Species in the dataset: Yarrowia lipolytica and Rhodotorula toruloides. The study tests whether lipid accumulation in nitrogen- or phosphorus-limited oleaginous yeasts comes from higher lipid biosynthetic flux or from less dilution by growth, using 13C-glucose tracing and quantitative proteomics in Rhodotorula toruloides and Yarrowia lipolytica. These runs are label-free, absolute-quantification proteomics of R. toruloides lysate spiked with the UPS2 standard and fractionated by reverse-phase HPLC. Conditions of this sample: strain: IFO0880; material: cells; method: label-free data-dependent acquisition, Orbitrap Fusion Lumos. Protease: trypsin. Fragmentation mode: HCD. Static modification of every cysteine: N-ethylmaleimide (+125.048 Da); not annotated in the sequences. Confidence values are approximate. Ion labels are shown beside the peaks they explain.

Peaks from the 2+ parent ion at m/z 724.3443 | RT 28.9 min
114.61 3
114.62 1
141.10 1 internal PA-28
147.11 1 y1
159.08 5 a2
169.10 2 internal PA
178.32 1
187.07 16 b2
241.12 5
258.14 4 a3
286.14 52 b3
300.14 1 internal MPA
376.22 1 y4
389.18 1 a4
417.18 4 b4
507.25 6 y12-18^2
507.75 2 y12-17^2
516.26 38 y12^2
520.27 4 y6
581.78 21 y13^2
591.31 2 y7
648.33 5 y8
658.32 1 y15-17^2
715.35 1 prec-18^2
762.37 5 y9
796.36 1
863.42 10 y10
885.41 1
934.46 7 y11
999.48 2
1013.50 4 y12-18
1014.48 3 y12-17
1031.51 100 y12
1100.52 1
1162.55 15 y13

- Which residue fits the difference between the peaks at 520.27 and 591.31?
  That is a gap of 71.04, so it matches alanine (A) (residue mass 71.04).

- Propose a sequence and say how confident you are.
  DAVMPATNGAGSSAAK
Conf.: 99%

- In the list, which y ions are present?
  y1, y4, y6, y7, y8, y9, y10, y11, y12 and y13.

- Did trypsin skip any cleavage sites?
  No.

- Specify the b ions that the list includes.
  b2, b3 and b4.

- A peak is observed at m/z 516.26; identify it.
  m/z 516.26 is labelled y12^2, which refers to the last 12 residues (PATNGAGSSAAK), charge 2+.